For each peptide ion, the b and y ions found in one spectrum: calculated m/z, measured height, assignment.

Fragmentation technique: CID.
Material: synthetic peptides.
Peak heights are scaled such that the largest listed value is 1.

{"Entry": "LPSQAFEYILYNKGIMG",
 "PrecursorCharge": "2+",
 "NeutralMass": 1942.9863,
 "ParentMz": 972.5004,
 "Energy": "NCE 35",
 "mass": [426.23,497.27,505.28,586.31,619.32,644.34,650.83,759.89,773.38,782.39,784.41,812.92,823.92,867.43,869.46,895.47,915.96,934.98,936.45,1008.55,1049.53,1162.61,1171.62,1300.66,1325.68,1439.72,1447.73,1518.77,1567.82,1624.84,1646.82,1733.86,1737.92],
 "i": [0.08,0.08,0.10,0.06,0.24,0.12,0.04,0.12,0.16,0.56,0.14,0.60,0.28,0.14,0.78,0.72,0.34,0.46,0.68,0.26,1.00,0.58,0.34,0.24,0.36,0.12,0.28,0.12,0.06,0.02,0.02,0.10,0.10],
 "ion": ["b4","b5","y5","y10^2","y6","b6","y11^2","y13^2","b7","y7","b13^2","b14^2","y14^2","y15^2","b15^2","y8","y16^2","b16^2","b8","y9","b9","b10","y10","y11","b11","b12","y12","y13","b13","b14","y14","y15","b15"]}

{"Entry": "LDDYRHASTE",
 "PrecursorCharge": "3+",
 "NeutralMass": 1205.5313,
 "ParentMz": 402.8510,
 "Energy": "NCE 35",
 "mass": [148.06,229.12,249.11,332.16,336.14,344.15,350.67,432.20,436.21,479.72,489.72,507.21,530.25,547.23],
 "i": [0.11,0.06,0.04,0.02,0.06,0.23,0.09,0.43,0.11,0.21,0.40,0.04,0.47,1.00],
 "ion": ["y1","b2","y2","b5^2","y3","b3","y6^2","y7^2","b7^2","b8^2","y8^2","b4","b9^2","y9^2"]}

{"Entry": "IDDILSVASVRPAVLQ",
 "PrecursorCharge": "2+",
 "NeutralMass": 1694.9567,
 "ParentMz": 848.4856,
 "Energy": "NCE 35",
 "mass": [260.16,344.15,359.23,457.23,470.78,527.32,570.31,585.33,657.35,669.37,676.92,683.42,718.91,734.43,756.41,775.45,782.49,791.94,827.45,869.52,914.48,940.56,1013.55,1039.63,1126.66,1169.65,1239.74,1337.74,1436.81,1549.89],
 "i": [0.05,0.03,0.02,0.06,0.01,0.58,0.05,0.01,0.03,0.02,0.02,1.00,0.07,0.02,0.11,0.14,0.28,0.05,0.13,0.49,0.04,0.58,0.09,0.11,0.19,0.94,0.06,0.03,0.17,0.09],
 "ion": ["y2","b3","y3","b4","y9^2","y5","b5","b11^2","b6","b13^2","y13^2","y6","b14^2","y14^2","b7","b15^2","y7","y15^2","b8","y8","b9","y9","b10","y10","y11","b11","y12","b13","b14","b15"]}

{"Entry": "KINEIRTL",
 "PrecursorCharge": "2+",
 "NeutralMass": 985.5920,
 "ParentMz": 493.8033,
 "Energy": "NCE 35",
 "mass": [233.15,242.19,356.23,377.73,389.25,428.26,429.76,485.27,502.33,598.36,631.38,745.42,754.46,855.50,858.50],
 "i": [0.02,0.06,0.02,0.05,0.11,0.11,0.02,0.56,0.34,0.03,0.15,1.00,0.02,0.02,0.61],
 "ion": ["y2","b2","b3","b6^2","y3","b7^2","y7^2","b4","y4","b5","y5","y6","b6","b7","y7"]}

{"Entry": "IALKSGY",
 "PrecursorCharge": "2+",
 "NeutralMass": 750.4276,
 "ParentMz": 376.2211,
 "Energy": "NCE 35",
 "mass": [182.08,185.13,284.16,567.31,570.36,638.35],
 "i": [0.08,0.40,0.04,1.00,0.08,0.08],
 "ion": ["y1","b2","y5^2","y5","b6","y6"]}

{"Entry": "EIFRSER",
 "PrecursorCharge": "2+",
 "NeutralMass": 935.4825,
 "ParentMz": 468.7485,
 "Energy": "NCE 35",
 "mass": [175.12,243.13,274.15,304.16,347.69,390.20,391.19,404.23,546.30,547.29,633.34,694.36,762.38],
 "i": [0.46,0.04,0.02,0.09,0.11,0.02,0.30,1.00,0.07,0.04,0.07,0.02,0.50],
 "ion": ["y1","b2","y4^2","y2","y5^2","b3","y3","y6^2","b4","y4","b5","y5","b6"]}

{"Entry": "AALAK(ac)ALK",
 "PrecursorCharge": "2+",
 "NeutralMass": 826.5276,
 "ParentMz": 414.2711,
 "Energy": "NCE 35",
 "mass": [143.08,147.11,256.17,260.20,327.20,331.23,343.23,378.75,497.31,501.34,568.35,572.38,681.43,685.46,756.50],
 "i": [0.15,0.10,0.17,0.12,0.10,0.10,1.00,0.06,0.10,0.23,0.13,0.52,0.33,0.74,0.03],
 "ion": ["b2","y1","b3","y2","b4","y3","y6^2","y7^2","b5","y4","b6","y5","b7","y6","y7"]}